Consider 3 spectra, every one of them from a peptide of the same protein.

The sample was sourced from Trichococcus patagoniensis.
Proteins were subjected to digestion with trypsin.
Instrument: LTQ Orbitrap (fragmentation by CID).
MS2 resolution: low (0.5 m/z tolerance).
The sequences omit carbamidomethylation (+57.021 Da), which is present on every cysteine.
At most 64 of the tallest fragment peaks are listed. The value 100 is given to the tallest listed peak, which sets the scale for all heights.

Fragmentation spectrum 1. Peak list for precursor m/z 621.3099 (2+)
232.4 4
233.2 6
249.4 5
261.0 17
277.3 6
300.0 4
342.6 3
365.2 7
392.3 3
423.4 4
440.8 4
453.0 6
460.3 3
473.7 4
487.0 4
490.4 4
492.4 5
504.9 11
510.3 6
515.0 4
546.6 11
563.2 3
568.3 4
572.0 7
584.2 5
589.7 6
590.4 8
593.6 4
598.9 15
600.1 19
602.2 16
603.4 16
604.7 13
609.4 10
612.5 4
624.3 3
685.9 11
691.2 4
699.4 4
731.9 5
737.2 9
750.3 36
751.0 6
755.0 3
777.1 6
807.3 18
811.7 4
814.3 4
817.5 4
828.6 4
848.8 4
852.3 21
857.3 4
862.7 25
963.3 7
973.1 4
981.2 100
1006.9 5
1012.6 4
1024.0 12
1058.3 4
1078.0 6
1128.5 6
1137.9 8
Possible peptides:
1. LFEDLNYEAK, probability 99%
Ion assignments: 981.2 = y8; 852.3 = y7; 600.1 = b5-H2O; 261.0 = b2; 504.9 = b4; 737.2 = y6; 963.3 = y8-H2O; 1128.5 = y9; 487.0 = b4-H2O

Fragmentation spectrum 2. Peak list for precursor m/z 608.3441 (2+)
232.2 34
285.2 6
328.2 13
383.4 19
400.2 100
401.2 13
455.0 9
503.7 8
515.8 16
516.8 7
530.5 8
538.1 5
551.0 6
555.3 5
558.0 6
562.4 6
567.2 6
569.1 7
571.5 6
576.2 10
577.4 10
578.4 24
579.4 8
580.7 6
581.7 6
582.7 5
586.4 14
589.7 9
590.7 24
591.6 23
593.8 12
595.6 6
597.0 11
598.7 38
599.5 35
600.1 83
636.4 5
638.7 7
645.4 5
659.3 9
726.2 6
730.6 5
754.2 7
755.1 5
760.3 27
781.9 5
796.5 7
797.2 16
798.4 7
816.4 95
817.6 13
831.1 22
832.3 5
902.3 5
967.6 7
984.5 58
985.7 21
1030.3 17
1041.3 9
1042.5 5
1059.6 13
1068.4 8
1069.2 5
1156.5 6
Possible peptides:
1. RGADKLITEGR, probability 98%
Ion assignments: 400.2 = b4; 816.4 = y7; 984.5 = b9; 232.2 = y2; 985.7 = b9 isotope; 817.6 = y7 isotope; 1059.6 = y10; 401.2 = b4 isotope; 530.5 = y10++; 967.6 = b9-NH3; 798.4 = y7-H2O; 285.2 = b3

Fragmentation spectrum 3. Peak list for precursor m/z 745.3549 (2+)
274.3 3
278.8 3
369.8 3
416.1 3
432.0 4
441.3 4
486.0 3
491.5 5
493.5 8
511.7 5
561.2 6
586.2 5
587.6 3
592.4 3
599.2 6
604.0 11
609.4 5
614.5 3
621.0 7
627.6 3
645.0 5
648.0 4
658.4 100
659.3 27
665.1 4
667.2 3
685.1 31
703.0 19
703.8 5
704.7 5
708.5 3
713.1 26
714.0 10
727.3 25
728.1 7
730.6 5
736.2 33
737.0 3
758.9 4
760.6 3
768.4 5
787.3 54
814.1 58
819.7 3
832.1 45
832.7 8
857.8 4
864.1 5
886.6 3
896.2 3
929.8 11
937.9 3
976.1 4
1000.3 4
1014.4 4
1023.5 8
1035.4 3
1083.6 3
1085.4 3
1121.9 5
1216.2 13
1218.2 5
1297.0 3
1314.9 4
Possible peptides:
1. ATVGM(ox)QVEPGDDVR, probability 99%
Ion assignments: 658.4 = y6; 787.3 = y7; 832.1 = b8; 736.2 = precursor-H2O++; 659.3 = y6 isotope; 703.0 = b7; 1216.2 = b12; 604.0 = b6; 561.2 = y5; 586.2 = b6-H2O; 703.8 = b7 isotope; 1014.4 = y9

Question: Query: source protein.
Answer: Pseudouridine synthase (C8U37_11830, A0A2T5IEI8).

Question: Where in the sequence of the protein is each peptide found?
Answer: RGADKLITEGR (16-26), ATVGMQVEPGDDVR (34-47), LFEDLNYEAK (224-233).

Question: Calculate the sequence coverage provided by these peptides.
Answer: 15% coverage, from 35 of 235 residues.